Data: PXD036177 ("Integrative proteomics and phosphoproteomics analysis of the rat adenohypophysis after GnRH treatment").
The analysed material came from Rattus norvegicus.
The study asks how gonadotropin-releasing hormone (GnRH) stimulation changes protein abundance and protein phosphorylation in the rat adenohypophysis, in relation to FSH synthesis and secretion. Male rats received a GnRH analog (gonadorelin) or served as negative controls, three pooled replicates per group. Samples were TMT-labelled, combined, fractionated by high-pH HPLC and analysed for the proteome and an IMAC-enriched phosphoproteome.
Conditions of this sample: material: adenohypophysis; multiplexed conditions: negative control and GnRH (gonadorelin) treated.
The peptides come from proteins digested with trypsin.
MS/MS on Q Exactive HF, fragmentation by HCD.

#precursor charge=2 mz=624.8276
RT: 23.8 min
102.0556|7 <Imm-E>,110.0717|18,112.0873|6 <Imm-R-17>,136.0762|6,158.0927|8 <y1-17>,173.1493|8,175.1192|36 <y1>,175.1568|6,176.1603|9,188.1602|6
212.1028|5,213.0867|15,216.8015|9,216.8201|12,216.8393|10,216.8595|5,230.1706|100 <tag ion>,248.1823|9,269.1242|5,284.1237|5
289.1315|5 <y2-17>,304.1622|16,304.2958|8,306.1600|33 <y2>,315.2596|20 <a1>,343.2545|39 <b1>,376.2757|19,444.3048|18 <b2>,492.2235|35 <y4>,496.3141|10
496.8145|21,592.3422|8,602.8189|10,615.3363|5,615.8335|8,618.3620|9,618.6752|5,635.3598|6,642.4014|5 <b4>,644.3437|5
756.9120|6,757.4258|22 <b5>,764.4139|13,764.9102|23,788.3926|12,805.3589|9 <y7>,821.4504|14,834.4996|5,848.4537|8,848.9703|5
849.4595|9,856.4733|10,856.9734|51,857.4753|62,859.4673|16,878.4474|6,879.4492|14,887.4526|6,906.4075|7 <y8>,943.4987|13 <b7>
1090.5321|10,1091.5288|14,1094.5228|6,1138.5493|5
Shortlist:
* [+229.1629]-LTPTN[+0.9840]GEMR: 99%
Observed mass: 1247.641 Da | Order not shown by the fragments: P3-T4, G6-E7